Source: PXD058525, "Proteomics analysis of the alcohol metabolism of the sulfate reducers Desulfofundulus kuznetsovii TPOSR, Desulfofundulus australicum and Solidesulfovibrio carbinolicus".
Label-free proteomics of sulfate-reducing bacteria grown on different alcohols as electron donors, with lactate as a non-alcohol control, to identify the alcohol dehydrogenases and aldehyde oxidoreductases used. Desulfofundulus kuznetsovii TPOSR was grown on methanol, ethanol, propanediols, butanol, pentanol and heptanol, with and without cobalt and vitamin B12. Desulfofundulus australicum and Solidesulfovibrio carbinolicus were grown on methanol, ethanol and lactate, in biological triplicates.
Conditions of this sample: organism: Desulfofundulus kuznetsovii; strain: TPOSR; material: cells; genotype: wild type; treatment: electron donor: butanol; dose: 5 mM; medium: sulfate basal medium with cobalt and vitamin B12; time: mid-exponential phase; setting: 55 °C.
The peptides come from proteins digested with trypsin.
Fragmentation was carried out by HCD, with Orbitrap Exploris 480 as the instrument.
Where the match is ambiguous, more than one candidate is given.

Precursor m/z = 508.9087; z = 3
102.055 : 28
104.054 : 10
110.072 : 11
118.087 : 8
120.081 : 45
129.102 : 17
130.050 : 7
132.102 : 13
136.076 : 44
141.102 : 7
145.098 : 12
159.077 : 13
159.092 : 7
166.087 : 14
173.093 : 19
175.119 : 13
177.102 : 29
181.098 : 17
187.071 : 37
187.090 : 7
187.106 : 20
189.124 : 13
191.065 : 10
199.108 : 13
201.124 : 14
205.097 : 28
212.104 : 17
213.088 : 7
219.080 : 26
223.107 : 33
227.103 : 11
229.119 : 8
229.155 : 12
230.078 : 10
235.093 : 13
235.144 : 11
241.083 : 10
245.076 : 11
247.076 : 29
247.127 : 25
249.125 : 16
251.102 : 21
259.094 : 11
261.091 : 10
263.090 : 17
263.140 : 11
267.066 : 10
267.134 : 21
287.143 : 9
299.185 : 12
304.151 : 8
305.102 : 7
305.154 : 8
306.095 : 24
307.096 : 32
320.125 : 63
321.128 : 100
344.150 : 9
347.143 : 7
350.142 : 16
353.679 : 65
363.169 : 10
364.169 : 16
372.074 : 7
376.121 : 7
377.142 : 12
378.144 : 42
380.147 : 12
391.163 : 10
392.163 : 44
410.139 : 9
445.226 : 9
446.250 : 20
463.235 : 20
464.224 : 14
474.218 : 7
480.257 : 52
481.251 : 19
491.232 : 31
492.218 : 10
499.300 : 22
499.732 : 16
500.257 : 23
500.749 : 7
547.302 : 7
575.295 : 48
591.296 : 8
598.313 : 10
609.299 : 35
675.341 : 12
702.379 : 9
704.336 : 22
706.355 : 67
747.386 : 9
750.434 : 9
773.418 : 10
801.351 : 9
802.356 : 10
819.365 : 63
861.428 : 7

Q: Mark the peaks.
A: y1 (175.12), y4 (480.26), y5 (609.30), y5++ (305.15), y6 (706.36), y6++ (353.68), b3 (299.19), b4 (446.25), b5 (575.30), b6 (704.34), b7 (819.37), y4-NH3 (463.24), y5-H2O (591.30), b7-H2O (801.35), a5 (547.30), immonium E (102.06), immonium F (120.08), b7-H2O 13C (802.36)

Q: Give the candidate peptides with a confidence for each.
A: {"RAAFEEDPEGFTR": 0.99}

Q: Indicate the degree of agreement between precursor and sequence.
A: Error +2.5 ppm vs. calculated m/z 508.9074.